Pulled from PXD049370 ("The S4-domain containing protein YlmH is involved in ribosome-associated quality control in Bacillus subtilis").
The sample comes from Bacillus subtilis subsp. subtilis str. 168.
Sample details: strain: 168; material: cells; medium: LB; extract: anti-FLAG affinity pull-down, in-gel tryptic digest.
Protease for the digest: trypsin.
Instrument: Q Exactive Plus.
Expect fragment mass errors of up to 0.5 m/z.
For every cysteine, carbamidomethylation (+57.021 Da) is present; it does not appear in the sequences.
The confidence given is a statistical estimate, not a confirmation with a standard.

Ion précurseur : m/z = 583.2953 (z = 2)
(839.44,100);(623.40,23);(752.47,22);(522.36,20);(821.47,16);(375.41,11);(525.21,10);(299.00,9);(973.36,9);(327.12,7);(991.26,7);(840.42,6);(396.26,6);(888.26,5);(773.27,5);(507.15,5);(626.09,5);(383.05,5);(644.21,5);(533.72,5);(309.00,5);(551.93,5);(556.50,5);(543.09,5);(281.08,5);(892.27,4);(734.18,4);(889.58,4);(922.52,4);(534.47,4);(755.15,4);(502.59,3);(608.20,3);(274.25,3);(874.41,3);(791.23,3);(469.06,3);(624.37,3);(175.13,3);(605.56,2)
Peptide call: [Acetyl]-GGGISETFTVR, 85%
Chemical formula: C50H80N14O18
Calculated monoisotopic mass: 1164.5775 Da
Error: -1.2 ppm
Intensity explained: 77%
Backbone bonds with an ion: 7 of 10
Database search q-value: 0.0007
Observed mass: 1164.576 Da
Matched peaks:
- 175.13: y1
- 274.25: y2
- 299.00: a4
- 327.12: b4
- 375.41: y3
- 396.26: b5-H2O
- 522.36: y4
- 525.21: b6-H2O
- 543.09: b6
- 623.40: y5
- 624.37: y5 M+1
- 644.21: b7
- 752.47: y6
- 773.27: b8-H2O
- 791.23: b8
- 821.47: y7-H2O
- 839.44: y7
- 840.42: y7 M+1
- 874.41: b9-H2O
- 892.27: b9
- 973.36: b10-H2O